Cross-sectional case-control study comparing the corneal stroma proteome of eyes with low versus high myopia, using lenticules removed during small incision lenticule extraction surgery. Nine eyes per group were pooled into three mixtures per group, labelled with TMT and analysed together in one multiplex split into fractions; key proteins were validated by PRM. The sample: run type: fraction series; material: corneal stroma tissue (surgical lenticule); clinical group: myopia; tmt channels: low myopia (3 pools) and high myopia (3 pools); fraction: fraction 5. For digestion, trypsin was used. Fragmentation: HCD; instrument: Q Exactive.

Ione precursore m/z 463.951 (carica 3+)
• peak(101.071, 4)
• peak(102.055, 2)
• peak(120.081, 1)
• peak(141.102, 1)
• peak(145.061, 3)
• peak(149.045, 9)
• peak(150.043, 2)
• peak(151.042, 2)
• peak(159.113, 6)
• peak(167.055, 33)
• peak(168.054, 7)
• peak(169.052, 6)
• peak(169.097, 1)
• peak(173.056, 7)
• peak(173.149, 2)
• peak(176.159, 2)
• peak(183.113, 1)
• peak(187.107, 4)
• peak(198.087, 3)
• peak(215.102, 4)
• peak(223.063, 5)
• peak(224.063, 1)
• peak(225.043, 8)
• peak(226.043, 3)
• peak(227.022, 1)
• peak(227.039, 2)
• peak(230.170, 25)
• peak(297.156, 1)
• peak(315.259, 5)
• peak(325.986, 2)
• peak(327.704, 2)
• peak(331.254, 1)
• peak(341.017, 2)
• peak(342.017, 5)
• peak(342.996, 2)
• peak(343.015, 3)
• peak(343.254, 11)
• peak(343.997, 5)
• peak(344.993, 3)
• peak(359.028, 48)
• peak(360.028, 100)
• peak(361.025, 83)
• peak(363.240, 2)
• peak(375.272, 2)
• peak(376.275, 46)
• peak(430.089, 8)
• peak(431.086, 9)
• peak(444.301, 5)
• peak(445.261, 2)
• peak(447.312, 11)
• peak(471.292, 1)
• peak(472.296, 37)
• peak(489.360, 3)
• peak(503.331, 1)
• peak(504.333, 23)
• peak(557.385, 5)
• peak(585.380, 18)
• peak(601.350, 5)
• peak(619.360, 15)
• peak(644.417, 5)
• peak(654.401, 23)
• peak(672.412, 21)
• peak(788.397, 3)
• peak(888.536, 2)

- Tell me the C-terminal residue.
  The residue is lysine (K).

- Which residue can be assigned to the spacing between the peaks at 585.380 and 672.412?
  Gap of 87.032 observed, consistent with residue mass 87.032 for serine (S).

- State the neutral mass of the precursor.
  Result 1388.831 Da; calc: (m/z − 1.00728) × 3.

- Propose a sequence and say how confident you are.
  (+229.16)-LELSVDGAK(+229.16) 0.99

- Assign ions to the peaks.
  y(1) (376.275) | y(2) (447.312) | y(3) (504.333) | y(4) (619.360) | b(1) (343.254) | b(2) (472.296) | b(3) (585.380) | b(4) (672.412) | y(4)-H2O (601.350) | b(4)-H2O (654.401) | a(1) (315.259) | a(2) (444.301) | a(3) (557.385) | a(4) (644.417) | imm(E) (102.055) | whole tag (230.170)

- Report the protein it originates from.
  Complement C4-A (C4A, P0C0L4), residues 571 to 579; it is shared, with other genes numbering 1.

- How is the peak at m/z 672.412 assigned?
  The identity of the m/z 672.412 peak is b(4): the first 4 residues (LELS), charge 1+.